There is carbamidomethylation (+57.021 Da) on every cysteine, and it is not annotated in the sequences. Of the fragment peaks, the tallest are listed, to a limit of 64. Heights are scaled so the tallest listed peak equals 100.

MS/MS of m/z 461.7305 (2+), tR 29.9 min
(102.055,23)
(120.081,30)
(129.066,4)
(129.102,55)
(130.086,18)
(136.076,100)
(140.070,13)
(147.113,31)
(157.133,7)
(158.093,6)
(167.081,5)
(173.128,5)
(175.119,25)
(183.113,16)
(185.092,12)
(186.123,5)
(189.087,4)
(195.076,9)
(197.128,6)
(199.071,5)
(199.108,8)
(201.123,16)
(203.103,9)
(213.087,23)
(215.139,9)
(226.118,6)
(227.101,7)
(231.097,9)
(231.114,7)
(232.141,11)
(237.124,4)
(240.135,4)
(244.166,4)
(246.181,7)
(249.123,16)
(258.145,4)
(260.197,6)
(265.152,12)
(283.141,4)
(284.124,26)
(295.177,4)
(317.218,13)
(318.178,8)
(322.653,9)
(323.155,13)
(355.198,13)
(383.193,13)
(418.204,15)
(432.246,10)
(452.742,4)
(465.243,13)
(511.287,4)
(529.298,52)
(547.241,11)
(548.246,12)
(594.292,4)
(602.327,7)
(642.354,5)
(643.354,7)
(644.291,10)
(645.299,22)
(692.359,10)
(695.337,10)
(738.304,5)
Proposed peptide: ETYPDAVK, 0.99
Modifications: none | Chemical formula: C41H63N9O15 | Calculated mass: 921.4444 Da | Share of listed intensity explained: 49% | Bonds covered: 6 of 7 | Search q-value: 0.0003 | Source protein: Non-structural maintenance of chromosomes element 1 homolog (NSMCE1, Q8WV22) | Residues the ladder does not order: E1-T2
Fragment annotation:
(102.055,23) [a1]
(120.081,30) [n/a]
(129.066,4) [n/a]
(129.102,55) [y1-H2O]
(130.086,18) [y1-NH3]
(136.076,100) [immonium Y]
(140.070,13) [n/a]
(147.113,31) [y1]
(157.133,7) [n/a]
(158.093,6) [n/a]
(167.081,5) [n/a]
(173.128,5) [n/a]
(175.119,25) [n/a]
(183.113,16) [n/a]
(185.092,12) [n/a]
(186.123,5) [n/a]
(189.087,4) [n/a]
(195.076,9) [n/a]
(197.128,6) [n/a]
(199.071,5) [n/a]
(199.108,8) [n/a]
(201.123,16) [n/a]
(203.103,9) [a2]
(213.087,23) [b2-H2O]
(215.139,9) [n/a]
(226.118,6) [n/a]
(227.101,7) [n/a]
(231.097,9) [b2]
(231.114,7) [n/a]
(232.141,11) [n/a]
(237.124,4) [n/a]
(240.135,4) [n/a]
(244.166,4) [n/a]
(246.181,7) [y2]
(249.123,16) [n/a]
(258.145,4) [n/a]
(260.197,6) [n/a]
(265.152,12) [y5++]
(283.141,4) [n/a]
(284.124,26) [internal PDA]
(295.177,4) [n/a]
(317.218,13) [y3]
(318.178,8) [n/a]
(322.653,9) [n/a]
(323.155,13) [n/a]
(355.198,13) [n/a]
(383.193,13) [internal PDAV]
(418.204,15) [n/a]
(432.246,10) [y4]
(452.742,4) [n/a]
(465.243,13) [n/a]
(511.287,4) [y5-H2O]
(529.298,52) [y5]
(547.241,11) [n/a]
(548.246,12) [n/a]
(594.292,4) [n/a]
(602.327,7) [n/a]
(642.354,5) [n/a]
(643.354,7) [n/a]
(644.291,10) [n/a]
(645.299,22) [n/a]
(692.359,10) [y6]
(695.337,10) [n/a]
(738.304,5) [n/a]
Likely also present: EVTEFGNK (2+), giving y3 318.178, y4 465.243, y5 594.292, y6 695.337

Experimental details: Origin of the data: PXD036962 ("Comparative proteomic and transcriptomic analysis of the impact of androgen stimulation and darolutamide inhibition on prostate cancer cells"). organism=Homo sapiens. Sample details: strain: VCaP; material: prostate cancer cell line. Digestion protease: trypsin. Spectra from Q Exactive Plus, fragmentation method HCD.